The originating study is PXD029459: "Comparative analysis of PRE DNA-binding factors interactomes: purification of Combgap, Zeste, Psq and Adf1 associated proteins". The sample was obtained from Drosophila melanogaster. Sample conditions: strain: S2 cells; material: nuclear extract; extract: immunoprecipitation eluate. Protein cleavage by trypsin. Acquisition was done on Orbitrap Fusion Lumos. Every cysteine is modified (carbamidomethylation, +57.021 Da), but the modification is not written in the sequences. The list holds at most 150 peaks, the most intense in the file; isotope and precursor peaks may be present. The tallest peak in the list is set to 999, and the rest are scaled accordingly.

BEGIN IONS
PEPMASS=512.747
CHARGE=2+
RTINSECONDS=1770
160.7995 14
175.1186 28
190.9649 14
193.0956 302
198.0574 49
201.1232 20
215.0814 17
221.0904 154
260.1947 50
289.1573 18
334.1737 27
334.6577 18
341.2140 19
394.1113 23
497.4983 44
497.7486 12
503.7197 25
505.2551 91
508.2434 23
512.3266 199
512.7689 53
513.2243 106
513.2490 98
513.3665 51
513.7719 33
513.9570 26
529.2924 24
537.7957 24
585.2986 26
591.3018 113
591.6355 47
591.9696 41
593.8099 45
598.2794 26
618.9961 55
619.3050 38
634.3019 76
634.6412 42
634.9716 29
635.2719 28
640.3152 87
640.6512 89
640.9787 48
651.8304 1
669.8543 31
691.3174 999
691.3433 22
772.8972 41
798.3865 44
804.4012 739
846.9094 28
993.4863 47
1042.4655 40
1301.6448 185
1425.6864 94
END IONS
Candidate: GYLGECGIR
Confidence in the match: almost certain, 99%
Elemental formula: C43H69N13O14S
Calculated mass: 1023.4808 Da
Intensity explained: 52%
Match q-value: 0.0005
Protein's organism: Drosophila melanogaster
Precursor neutral mass: 1023.479 Da
Residues whose order the peaks leave open: G1-Y2, C6-I8
Fragment assignments: y1 175.1186 | a2 193.0956 | b2 221.0904 | b3 334.1737 | y4 505.2551 | y5 634.3019 | y6 691.3174 | y7 804.4012